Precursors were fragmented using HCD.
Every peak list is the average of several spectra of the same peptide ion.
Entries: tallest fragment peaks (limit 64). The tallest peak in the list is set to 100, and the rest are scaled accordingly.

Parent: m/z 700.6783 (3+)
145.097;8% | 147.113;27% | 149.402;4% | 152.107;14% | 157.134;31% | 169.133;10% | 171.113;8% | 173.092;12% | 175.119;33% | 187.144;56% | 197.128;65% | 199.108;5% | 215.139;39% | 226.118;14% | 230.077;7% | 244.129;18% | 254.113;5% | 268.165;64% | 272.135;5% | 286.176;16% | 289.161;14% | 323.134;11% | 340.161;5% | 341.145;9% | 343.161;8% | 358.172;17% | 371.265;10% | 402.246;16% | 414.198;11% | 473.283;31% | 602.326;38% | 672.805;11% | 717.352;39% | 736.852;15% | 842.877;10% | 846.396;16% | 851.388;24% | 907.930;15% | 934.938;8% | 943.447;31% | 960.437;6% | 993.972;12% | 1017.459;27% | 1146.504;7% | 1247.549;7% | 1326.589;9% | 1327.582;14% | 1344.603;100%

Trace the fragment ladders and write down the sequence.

Precursor: m/z 700.6783; charge: 3+; neutral mass: 2099.013 Da.

The y series goes from the C-terminus, and its starting value is water plus a proton (19.018):
y1 175.119: +156.101 = R
y2 289.161: +114.042 = N
y3 402.246: +113.085 = L/I
y4 473.283: +71.037 = A
y5 602.326: +129.043 = E
y6 717.352: +115.026 = D
y7 846.396: +129.044 = E
y8 960.437: +114.041 = N
y9 1017.459: +57.022 = G
y10 1146.504: +129.045 = E
y11 1247.549: +101.045 = T
y12 1344.603: +97.054 = P
What is left from the last y ion to MH+: 755.42 = a stretch that the mass alone does not identify

In the b series, reading runs from the N-terminus and begins at a proton (1.007):
b2 215.139: +214.132 = a gap consistent with L/I + T
b3 286.176: +71.037 = A

Between the cleavages of b 286.176 and y 1344.603, by the precursor mass: 470.25 = a stretch that the mass alone does not identify

Reading, N- to C-terminus: {214.132}A{470.25}PTEGNEDEALNR (unresolved stretches are given as masses). Mass does not tell L from I, so L stands for either.

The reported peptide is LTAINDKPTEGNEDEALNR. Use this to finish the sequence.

Gap 214.132 -> LT (214.132)
Gap 470.25 -> INDK (470.249)
The whole peptide comes to 2099.013 Da, against 2099.013 measured.

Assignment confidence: 0.99
Annotated peaks:
145.097 → internal TA-CO
171.113 → internal PT-CO
173.092 → internal TA
175.119 → y1
187.144 → a2
197.128 → b2-H2O
199.108 → internal PT
215.139 → b2
230.077 → internal ND
244.129 → internal DK
268.165 → b3-H2O
272.135 → y2-NH3
286.176 → b3
289.161 → y2
343.161 → internal IND
358.172 → internal NDK
402.246 → y3
414.198 → internal AIND
473.283 → y4
602.326 → y5
672.805 → y12²⁺
717.352 → y6
736.852 → y13²⁺
842.877 → y15-NH3²⁺
846.396 → y7
851.388 → y15²⁺
907.930 → y16²⁺
934.938 → y17-NH3²⁺
943.447 → y17²⁺
960.437 → y8
993.972 → y18²⁺
1017.459 → y9
1146.504 → y10
1247.549 → y11
1326.589 → y12-H2O
1327.582 → y12-NH3
1344.603 → y12